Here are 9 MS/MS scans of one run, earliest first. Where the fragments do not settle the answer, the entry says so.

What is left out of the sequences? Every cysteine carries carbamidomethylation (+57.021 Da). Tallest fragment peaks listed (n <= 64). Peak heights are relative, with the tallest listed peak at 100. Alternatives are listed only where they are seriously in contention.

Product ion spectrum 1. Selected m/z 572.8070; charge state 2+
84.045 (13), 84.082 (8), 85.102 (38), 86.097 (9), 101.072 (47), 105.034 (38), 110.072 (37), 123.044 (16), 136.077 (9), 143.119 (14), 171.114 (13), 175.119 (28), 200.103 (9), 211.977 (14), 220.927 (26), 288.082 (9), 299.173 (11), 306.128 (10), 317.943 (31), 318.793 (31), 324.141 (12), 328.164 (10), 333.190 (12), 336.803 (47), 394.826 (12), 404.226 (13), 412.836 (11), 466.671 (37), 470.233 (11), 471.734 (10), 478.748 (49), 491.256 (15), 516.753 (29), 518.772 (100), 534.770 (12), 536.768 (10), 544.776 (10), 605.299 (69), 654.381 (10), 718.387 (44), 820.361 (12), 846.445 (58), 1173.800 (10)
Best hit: VAQQLNSAGTR, probability 99%
Precursor neutral mass: 1143.599 Da
Fragment assignments: y6 = 605.30 | y8 = 846.45 | y9-H2O²⁺ = 478.75 | imm(Q) = 101.07 | y7 = 718.39 | y1 = 175.12 | y5 = 491.26 | a2 = 143.12 | imm(Q-NH3) = 84.05 | y4 = 404.23 | b2 = 171.11 | y3 = 333.19 | b3 = 299.17 | int. AQQ = 328.16 | imm(L/I) = 86.10

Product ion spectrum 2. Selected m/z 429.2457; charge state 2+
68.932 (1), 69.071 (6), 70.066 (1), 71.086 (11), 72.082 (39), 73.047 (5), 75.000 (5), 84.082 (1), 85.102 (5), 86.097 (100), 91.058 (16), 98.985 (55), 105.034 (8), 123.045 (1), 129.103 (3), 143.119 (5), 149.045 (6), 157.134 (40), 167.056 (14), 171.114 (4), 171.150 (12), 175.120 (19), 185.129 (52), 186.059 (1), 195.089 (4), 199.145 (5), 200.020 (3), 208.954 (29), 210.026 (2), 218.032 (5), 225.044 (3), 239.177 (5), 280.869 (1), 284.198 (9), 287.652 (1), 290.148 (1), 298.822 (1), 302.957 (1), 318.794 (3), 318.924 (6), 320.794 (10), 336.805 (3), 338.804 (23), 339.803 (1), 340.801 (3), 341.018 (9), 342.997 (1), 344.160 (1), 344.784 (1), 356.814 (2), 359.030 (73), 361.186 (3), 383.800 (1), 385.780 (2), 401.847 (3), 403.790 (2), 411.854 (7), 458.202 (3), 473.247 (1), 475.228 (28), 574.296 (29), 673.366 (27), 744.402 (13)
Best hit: IAVVNADR, probability 99%
Precursor neutral mass: 856.477 Da
Fragment assignments: imm(L/I) = 86.10 | b2 = 185.13 | a2 = 157.13 | imm(V) = 72.08 | y5 = 574.30 | y4 = 475.23 | y6 = 673.37 | y1 = 175.12 | y7 = 744.40 | int. VV-CO = 171.15 | b3 = 284.20 | int. VV = 199.15 | int. AV-CO = 143.12 | int. AV = 171.11 | y3 = 361.19 | y4-NH3 = 458.20 | y2 = 290.15 | y3-NH3 = 344.16 | y5²⁺ = 287.65

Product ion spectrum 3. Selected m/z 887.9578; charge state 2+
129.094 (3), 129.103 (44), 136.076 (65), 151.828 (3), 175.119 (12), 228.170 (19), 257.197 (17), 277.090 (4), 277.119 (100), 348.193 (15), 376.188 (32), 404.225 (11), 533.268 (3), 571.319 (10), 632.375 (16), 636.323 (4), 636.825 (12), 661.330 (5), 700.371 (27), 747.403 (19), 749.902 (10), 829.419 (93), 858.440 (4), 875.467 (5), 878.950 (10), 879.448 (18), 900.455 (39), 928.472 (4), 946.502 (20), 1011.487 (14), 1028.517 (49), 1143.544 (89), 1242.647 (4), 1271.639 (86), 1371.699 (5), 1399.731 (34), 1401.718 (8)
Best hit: (ac)-AYVKKDQAPAQETQR, probability 99%
Precursor neutral mass: 1773.901 Da
Fragment assignments: b2 = 277.12 | y7 = 829.42 | y10 = 1143.54 | y11 = 1271.64 | imm(Y) = 136.08 | y9 = 1028.52 | y8 = 900.46 | y12 = 1399.73 | b3 = 376.19 | y12²⁺ = 700.37 | b8 = 946.50 | b6 = 747.40 | int. VK = 228.17 | prec-NH3²⁺ = 879.45 | int. KK = 257.20 | b5 = 632.38 | a3 = 348.19 | y9-NH3 = 1011.49 | y1 = 175.12 | y3 = 404.23 | y13²⁺ = 749.90 | prec-H2O²⁺ = 878.95 | y5 = 661.33 | b12 = 1371.70 | b7 = 875.47 | y11²⁺ = 636.32 | b11 = 1242.65 | b7-NH3 = 858.44 | y4 = 533.27

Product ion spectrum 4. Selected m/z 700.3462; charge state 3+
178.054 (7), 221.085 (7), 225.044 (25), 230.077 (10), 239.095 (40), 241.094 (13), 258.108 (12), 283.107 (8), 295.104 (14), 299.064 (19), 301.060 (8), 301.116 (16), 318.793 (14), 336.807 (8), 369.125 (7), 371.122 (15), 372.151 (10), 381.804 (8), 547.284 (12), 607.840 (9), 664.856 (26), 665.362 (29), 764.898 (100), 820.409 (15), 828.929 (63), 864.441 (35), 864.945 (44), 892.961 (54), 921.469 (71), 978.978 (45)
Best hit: AADGGAQEANTVVGSASGRPQR, probability 90%
Precursor neutral mass: 2098.017 Da
Fragment assignments: y15²⁺ = 764.90 | y19²⁺ = 921.47 | y16²⁺ = 828.93 | y18²⁺ = 892.96 | y20²⁺ = 978.98 | y17²⁺ isotope = 864.95 | y17²⁺ = 864.44 | y13²⁺ isotope = 665.36 | y13²⁺ = 664.86 | int. ADGG = 301.12 | y16-NH3²⁺ = 820.41 | b3 = 258.11 | int. DGG = 230.08 | b5 = 372.15 | y12²⁺ = 607.84

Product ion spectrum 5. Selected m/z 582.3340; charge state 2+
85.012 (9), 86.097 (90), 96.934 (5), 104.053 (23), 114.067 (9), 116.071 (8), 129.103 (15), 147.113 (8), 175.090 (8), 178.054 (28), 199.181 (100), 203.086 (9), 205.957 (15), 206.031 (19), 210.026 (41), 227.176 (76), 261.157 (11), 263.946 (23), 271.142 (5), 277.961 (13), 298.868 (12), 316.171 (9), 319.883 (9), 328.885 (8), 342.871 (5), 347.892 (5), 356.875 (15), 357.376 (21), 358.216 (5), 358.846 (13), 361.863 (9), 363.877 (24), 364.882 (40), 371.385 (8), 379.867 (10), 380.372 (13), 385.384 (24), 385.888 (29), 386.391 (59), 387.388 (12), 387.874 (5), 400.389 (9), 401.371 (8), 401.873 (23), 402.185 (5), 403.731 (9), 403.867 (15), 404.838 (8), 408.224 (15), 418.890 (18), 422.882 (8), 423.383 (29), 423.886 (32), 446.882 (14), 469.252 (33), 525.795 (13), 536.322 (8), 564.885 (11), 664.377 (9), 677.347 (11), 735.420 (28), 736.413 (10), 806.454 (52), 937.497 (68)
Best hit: LLMAAQKFNK, probability 99%
Precursor neutral mass: 1162.653 Da
Fragment assignments: a2 = 199.18 | imm(L/I) = 86.10 | b2 = 227.18 | y8 = 937.50 | y7 = 806.45 | y8²⁺ = 469.25 | y6 = 735.42 | imm(M) = 104.05 | y3 = 408.22 | y1-H2O = 129.10 | y9²⁺ = 525.80 | y2 = 261.16 | y5 = 664.38 | int. MA = 203.09 | y7²⁺ = 403.73 | int. LMA = 316.17 | y4 = 536.32 | y1 = 147.11 | int. MA-CO = 175.09 | int. AAQ = 271.14 | b3 = 358.22 | int. MAAQ = 402.19

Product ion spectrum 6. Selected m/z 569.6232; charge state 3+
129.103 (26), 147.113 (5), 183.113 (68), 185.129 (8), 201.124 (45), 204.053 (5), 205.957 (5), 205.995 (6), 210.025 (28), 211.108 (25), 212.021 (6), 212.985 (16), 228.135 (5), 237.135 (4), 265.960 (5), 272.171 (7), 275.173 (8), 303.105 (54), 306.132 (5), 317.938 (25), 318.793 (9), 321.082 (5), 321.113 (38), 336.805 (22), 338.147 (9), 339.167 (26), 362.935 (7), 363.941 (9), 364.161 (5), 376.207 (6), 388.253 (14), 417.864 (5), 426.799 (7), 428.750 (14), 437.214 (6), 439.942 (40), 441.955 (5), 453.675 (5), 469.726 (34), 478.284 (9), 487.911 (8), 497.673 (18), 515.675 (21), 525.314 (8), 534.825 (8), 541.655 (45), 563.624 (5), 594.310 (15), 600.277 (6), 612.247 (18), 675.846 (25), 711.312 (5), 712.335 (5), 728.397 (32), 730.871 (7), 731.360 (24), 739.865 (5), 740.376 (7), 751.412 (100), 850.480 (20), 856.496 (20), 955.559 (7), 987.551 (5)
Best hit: EVQYAEHVPEHLGAK, probability 99%
Precursor neutral mass: 1705.848 Da
Fragment assignments: y7 = 751.41 | a2 = 201.12 | b8-H2O²⁺ = 469.73 | y1-H2O = 129.10 | b3-H2O = 339.17 | y12²⁺ = 675.85 | b2-H2O = 211.11 | y13-NH3²⁺ = 731.36 | y8 = 850.48 | y11²⁺ = 594.31 | y4 = 388.25 | int. AEH = 338.15 | y3 = 275.17 | y5 = 525.31 | y13-H2O²⁺ = 730.87 | y7²⁺ = 376.21 | int. AEHV = 437.21 | y1 = 147.11 | y9 = 987.55 | y13²⁺ = 739.87 | prec-H2O³⁺ = 563.62 | int. PEH = 364.16

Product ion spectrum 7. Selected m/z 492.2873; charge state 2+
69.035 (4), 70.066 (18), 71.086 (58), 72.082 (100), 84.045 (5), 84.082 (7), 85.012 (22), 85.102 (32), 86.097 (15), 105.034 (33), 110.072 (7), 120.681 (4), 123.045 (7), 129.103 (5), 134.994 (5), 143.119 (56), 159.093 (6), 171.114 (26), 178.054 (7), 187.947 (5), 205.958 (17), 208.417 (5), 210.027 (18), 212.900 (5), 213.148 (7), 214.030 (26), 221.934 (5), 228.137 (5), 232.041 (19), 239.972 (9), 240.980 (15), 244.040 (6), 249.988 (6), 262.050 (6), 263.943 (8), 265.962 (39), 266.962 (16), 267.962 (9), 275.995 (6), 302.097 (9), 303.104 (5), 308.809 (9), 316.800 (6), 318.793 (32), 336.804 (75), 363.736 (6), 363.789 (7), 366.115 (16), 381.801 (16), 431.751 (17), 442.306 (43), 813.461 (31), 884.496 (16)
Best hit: VAGWQPVVK, probability 95%
Precursor neutral mass: 982.560 Da
Fragment assignments: imm(V) = 72.08 | a2 = 143.12 | y4 = 442.31 | y7 = 813.46 | b2 = 171.11 | imm(P) = 70.07 | y8 = 884.50 | imm(K-NH3) = 84.08 | imm(W) = 159.09 | y1-H2O = 129.10 | imm(Q-NH3) = 84.05 | b3 = 228.14

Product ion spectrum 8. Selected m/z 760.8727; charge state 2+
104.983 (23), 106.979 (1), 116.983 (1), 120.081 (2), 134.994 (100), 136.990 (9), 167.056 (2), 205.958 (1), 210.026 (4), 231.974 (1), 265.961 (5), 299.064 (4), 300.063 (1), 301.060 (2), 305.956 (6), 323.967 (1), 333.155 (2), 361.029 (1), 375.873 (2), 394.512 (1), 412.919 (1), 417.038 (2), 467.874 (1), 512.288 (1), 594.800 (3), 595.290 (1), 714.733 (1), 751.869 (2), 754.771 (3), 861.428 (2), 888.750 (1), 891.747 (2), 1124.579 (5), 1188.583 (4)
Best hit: QGFPMVQGVM(ox)APSR, probability 50% or QGFPM(ox)VQGVMAPSR, probability 10%
Positional isomers that this scan does not fully resolve.
Precursor neutral mass: 1519.731 Da
Fragment assignments for the first candidate: y11 = 1188.58 | y11²⁺ = 594.80 | b3 = 333.16 | imm(F) = 120.08 | prec-H2O²⁺ = 751.87 | y8 = 861.43

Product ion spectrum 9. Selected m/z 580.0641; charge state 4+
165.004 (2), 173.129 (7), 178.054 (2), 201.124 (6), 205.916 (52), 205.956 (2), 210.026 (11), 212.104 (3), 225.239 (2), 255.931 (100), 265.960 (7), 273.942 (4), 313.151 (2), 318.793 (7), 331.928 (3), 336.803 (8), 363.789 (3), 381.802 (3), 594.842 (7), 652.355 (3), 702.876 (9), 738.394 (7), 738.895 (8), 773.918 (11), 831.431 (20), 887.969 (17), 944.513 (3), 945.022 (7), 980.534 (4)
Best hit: VTGTALLDAATDEATKSDLLRR, probability 90%
Precursor neutral mass: 2316.227 Da
Fragment assignments: y15²⁺ = 831.43 | y16²⁺ = 887.97 | y14²⁺ = 773.92 | y12²⁺ = 702.88 | y13²⁺ isotope = 738.90 | y13²⁺ = 738.39 | y17²⁺ isotope = 945.02 | y10²⁺ = 594.84 | a2 = 173.13 | b2 = 201.12 | y17²⁺ = 944.51 | y11²⁺ = 652.36

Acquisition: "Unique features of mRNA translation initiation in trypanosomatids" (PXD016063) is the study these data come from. Species listed for the study: Leishmania tarentolae and Trypanosoma cruzi strain CL Brener. Proteins precipitated with ammonium acetate in methanol, trypsin digested, analysed by nanoLC-MS/MS on a Q Exactive Plus with EASY-nLC 1000. Digested with trypsin.